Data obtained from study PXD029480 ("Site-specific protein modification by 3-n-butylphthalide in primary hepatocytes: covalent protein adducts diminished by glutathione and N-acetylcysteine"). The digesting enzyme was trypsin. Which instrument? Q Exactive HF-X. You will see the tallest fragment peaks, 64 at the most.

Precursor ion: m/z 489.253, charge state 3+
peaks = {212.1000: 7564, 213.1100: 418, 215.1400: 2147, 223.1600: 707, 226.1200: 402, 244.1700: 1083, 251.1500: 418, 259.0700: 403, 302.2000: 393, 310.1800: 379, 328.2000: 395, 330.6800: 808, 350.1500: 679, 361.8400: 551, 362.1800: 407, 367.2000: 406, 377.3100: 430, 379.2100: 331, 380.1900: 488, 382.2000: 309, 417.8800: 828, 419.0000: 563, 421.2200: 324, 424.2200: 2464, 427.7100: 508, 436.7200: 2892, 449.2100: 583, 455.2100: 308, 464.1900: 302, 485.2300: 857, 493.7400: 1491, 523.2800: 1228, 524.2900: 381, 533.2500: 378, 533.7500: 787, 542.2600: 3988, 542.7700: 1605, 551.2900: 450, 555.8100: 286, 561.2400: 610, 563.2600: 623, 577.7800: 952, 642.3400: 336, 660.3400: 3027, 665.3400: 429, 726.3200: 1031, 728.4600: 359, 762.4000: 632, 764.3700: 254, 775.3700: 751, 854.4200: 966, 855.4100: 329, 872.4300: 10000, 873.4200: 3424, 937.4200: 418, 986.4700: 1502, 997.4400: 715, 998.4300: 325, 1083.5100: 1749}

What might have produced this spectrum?
  TLPAPNPDHVGGYK - 0.99

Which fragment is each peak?
215.1400 (b(2)), 310.1800 (y(2)), 330.6800 (y(6)^2+), 367.2000 (y(3)), 424.2200 (y(4)), 427.7100 (y(8)-18^2+), 436.7200 (y(8)^2+), 464.1900 (internal-NPDH), 485.2300 (y(9)-17^2+), 493.7400 (y(9)^2+), 523.2800 (y(5)), 533.2500 (y(10)-18^2+), 533.7500 (y(10)-17^2+), 542.2600 (y(10)^2+), 561.2400 (internal-PNPDH), 563.2600 (internal-PDHVGG), 577.7800 (y(11)^2+), 660.3400 (y(6)), 775.3700 (y(7)), 854.4200 (y(8)-18), 855.4100 (y(8)-17), 872.4300 (y(8)), 986.4700 (y(9)), 1083.5100 (y(10))